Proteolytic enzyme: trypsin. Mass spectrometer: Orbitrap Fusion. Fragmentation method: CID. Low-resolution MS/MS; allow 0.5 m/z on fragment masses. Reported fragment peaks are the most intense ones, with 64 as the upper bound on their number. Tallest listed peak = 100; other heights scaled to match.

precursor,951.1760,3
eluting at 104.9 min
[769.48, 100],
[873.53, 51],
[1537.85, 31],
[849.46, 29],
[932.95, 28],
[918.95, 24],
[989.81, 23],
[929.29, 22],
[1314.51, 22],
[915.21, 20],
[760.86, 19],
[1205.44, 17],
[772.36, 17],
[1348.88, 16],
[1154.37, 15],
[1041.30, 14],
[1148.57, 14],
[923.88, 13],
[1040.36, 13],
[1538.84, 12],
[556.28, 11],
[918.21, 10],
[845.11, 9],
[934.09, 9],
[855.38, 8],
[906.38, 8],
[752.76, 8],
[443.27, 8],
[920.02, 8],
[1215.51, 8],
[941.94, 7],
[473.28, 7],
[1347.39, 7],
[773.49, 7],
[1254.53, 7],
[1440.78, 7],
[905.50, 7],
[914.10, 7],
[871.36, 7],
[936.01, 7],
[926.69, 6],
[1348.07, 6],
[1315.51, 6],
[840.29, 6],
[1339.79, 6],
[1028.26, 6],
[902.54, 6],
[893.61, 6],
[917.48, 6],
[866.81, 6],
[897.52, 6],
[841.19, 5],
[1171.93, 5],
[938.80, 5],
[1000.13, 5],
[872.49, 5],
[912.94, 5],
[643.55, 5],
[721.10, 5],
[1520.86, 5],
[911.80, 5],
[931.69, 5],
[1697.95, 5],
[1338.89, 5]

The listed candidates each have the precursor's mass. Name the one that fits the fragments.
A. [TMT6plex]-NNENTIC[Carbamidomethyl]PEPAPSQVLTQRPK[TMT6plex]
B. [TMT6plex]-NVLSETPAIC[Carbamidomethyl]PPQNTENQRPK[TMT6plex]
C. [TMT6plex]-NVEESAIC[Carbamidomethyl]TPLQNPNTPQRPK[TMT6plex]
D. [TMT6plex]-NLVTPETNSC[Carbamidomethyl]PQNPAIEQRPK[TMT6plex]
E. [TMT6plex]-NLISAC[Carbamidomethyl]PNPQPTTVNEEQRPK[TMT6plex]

Candidate B, [TMT6plex]-NVLSETPAIC[Carbamidomethyl]PPQNTENQRPK[TMT6plex]. Matched b and y fragment ions: 5 for A, 25 for B, 4 for C, 6 for D and 4 for E.

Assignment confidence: 99%
Annotation: 769.48 = y11²⁺; 873.53 = b6; 1537.85 = y11; 849.46 = y12²⁺; 932.95 = y14-NH3²⁺ or y14-H2O²⁺; 989.81 = y15²⁺; 1314.51 = b10; 760.86 = y11-NH3²⁺ or y11-H2O²⁺; 1205.44 = y19²⁺; 772.36 = b5; 1154.37 = b9; 1041.30 = b8; 1148.57 = y18²⁺; 1040.36 = y16²⁺; 1538.84 = y11 13C; 556.28 = b3; 855.38 = b6-H2O; 443.27 = b2; 1215.51 = y8; 473.28 = y2; 773.49 = b5 13C; 1254.53 = y20²⁺; 1440.78 = y10; 871.36 = y5; 926.69 = b15²⁺; 1315.51 = b10 13C; 917.48 = b15-H2O²⁺; 721.10 = y10²⁺; 1697.95 = y12